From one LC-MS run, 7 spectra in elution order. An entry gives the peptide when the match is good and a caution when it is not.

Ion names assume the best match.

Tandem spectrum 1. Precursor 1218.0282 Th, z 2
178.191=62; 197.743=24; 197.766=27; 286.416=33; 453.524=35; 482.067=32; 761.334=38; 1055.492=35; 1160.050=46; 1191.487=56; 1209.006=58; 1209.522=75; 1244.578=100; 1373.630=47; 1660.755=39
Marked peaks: [(1244.578, "y11+"), (1209.522, "prec-NH3++"), (1209.006, "prec-H2O++"), (1191.487, "b10+"), (1373.630, "y12+"), (1660.755, "y15+"), (761.334, "y7+")]
Suggested sequence: LKEC[+57.0215]EDASEEPEEKDANQGEK, probability 60%; else other, probability 40%

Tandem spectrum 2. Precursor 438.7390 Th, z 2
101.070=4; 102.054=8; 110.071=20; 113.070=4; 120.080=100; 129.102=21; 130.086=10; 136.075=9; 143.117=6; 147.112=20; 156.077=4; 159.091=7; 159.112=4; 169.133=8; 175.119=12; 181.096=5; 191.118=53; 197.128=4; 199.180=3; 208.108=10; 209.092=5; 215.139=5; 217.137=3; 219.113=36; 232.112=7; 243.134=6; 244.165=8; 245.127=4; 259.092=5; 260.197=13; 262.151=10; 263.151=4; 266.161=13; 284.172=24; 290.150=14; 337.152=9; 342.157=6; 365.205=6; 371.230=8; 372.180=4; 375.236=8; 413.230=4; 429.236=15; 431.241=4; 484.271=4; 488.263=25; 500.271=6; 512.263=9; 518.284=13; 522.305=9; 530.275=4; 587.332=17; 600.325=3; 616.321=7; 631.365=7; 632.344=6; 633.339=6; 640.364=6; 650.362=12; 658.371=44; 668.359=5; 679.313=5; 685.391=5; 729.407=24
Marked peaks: [(120.080, "imm(F)"), (191.118, "a2+"), (658.371, "y6+"), (219.113, "b2+"), (488.263, "y4+"), (284.172, "y2+"), (729.407, "y7+"), (129.102, "y1-H2O+"), (147.112, "y1+"), (110.071, "imm(H)"), (587.332, "y5+"), (290.150, "b3+"), (266.161, "y2-H2O+"), (130.086, "y1-NH3+"), (262.151, "a3+"), (342.157, "internal GFH"), (365.205, "y7++"), (431.241, "y3+"), (413.230, "y3-H2O+")]
Suggested sequence: FAAVGFHK, probability 99%
Calculated mass: 875.4654 Da
From protein: Estradiol 17-beta-dehydrogenase 11 (HSD17B11, Q8NBQ5)

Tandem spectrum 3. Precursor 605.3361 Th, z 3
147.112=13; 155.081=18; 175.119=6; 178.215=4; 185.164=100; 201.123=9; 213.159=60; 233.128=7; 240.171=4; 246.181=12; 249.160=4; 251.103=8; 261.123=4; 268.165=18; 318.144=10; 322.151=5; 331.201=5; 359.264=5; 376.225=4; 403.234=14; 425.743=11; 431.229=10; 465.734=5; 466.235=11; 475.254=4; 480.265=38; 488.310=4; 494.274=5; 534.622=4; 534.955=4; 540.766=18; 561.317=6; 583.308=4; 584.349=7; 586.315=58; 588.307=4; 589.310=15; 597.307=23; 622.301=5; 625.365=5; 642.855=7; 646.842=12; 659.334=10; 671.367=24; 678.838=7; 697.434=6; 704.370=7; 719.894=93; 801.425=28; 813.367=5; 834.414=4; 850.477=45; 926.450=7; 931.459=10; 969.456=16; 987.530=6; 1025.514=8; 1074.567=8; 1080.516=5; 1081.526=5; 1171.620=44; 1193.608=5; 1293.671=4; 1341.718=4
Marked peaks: [(185.164, "a2+"), (719.894, "y13++"), (213.159, "b2+"), (586.315, "y10++"), (850.477, "y7+"), (1171.620, "y10+"), (480.265, "y13+++"), (801.425, "y14++"), (671.367, "y12++"), (268.165, "internal PGL"), (155.081, "internal PG"), (589.310, "internal PGLPSH"), (147.112, "y1+"), (246.181, "y2+"), (425.743, "y7++"), (318.144, "internal YPG"), (431.229, "internal IYPG"), (1074.567, "y9+"), (704.370, "internal PQHELV"), (233.128, "internal YP-CO"), (642.855, "y11++"), (987.530, "y8+"), (359.264, "y3+"), (494.274, "y8++"), (322.151, "internal PSH"), (625.365, "y5+"), (534.955, "y14+++ isotope"), (376.225, "b3+"), (261.123, "internal YP"), (534.622, "y14+++"), (1341.718, "y12+"), (488.310, "y4+")]
Suggested sequence: VIYPGLPSHPQHELVK, probability 99%
Calculated mass: 1812.9887 Da
From protein: Cystathionine gamma-lyase (CTH, P32929)

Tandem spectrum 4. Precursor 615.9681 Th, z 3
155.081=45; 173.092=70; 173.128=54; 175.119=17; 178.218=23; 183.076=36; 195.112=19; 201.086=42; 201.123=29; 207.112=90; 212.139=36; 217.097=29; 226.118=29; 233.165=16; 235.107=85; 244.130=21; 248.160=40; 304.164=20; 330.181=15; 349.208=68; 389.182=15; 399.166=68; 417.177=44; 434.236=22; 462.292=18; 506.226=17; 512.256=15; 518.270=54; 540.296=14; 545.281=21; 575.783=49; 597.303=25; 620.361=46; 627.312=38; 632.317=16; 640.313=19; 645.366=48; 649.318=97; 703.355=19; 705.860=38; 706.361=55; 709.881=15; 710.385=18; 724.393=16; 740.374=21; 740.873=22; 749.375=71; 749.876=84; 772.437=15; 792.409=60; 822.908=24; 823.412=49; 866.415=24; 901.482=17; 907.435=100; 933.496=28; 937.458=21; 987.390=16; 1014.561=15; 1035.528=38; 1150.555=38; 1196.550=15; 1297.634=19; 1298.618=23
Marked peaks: [(207.112, "a2+"), (235.107, "b2+"), (217.097, "b2-H2O+"), (866.415, "y7+"), (545.281, "y4+"), (937.458, "y8+"), (244.130, "y2-NH3+"), (703.355, "y6+"), (632.317, "y5+")]
Suggested sequence: YAVFGLGNSAYASHFNK, probability 90%
Calculated mass: 1844.8846 Da
From protein: S-adenosyl-L-methionine-dependent tRNA 4-demethylwyosine synthase TYW1 (TYW1, Q9NV66)
Further peaks fit a co-eluting peptide: EAFSLFDKDGDGTITTK/3 at m/z 615.63, with b2+ 201.086, y2+ 248.160, y3+ 349.208, y4+ 462.292, y6+ 620.361, y8+ 792.409, y9+ 907.435, y10+ 1035.528, y11+ 1150.555, y12+ 1297.634

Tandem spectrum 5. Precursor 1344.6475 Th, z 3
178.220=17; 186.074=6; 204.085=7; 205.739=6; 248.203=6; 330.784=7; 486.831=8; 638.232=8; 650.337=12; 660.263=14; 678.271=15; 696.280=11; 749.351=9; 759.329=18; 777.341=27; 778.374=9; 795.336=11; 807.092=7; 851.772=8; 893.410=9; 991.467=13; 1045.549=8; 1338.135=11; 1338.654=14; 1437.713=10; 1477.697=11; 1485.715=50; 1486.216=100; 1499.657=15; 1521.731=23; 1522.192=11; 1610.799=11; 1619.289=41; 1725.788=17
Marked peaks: [(1486.216, "y26++ isotope"), (1485.715, "y26++"), (1619.289, "y29++"), (777.341, "b8-H2O+"), (1725.788, "y15+"), (678.271, "b7-H2O+"), (1499.657, "y13+"), (1338.654, "prec-H2O+++"), (991.467, "b10+"), (650.337, "y6+"), (696.280, "b7+"), (795.336, "b8+"), (1610.799, "y29-NH3++"), (1338.135, "y23++"), (893.410, "y8+")]
Suggested sequence: GSESATYVPVAPPTPAWQPEIKPEPAWHDQDETSSVK, probability 90%
Calculated mass: 4030.9225 Da
From protein: La-related protein 1 (LARP1, Q6PKG0)

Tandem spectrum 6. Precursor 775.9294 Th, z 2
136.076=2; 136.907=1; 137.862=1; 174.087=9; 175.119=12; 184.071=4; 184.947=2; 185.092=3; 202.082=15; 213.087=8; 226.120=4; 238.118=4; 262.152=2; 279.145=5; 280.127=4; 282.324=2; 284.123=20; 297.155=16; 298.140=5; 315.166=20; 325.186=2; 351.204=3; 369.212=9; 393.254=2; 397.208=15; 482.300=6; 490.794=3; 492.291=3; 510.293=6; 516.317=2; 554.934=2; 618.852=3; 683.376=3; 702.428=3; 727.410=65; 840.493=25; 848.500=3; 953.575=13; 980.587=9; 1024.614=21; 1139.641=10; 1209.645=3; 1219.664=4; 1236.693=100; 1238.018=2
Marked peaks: [(1236.693, "y11+"), (727.410, "y6+"), (840.493, "y7+"), (1024.614, "y9+"), (315.166, "b3+"), (284.123, "internal PDA"), (297.155, "b3-H2O+"), (202.082, "b2+"), (397.208, "internal LPDA"), (953.575, "y8+"), (175.119, "y1+"), (1139.641, "y10+"), (174.087, "a2+"), (213.087, "internal PD"), (510.293, "internal PDALL"), (298.140, "b3-NH3+"), (184.071, "b2-H2O+"), (1219.664, "y11-NH3+"), (618.852, "y11++"), (185.092, "internal PD-CO"), (516.317, "y4+"), (325.186, "internal LPN")]
Suggested sequence: NSLPDALLPNLLDR, probability 99%
Calculated mass: 1549.8464 Da
From protein: Dedicator of cytokinesis protein 7 (DOCK7, Q96N67)

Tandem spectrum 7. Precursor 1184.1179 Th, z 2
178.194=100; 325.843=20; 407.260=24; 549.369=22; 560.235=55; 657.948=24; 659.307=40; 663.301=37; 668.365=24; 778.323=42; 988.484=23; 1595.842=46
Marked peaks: [(560.235, "b5+"), (1595.842, "y14+"), (659.307, "b6+"), (668.365, "y5+")]
Suggested sequence: [-17.0265]-QIGYDVLAEDTITALLHNNRK, probability 60%; else other, probability 40%

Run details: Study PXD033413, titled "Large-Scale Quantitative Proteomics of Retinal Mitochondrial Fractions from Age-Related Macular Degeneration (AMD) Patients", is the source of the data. Sample species: Homo sapiens. Sample conditions: material: retinal pigment epithelium, organelle-enriched fraction; clinical group: early AMD (Minnesota Grading System stage 2). Protease for the digest: trypsin. MS instrument: Orbitrap Fusion Lumos.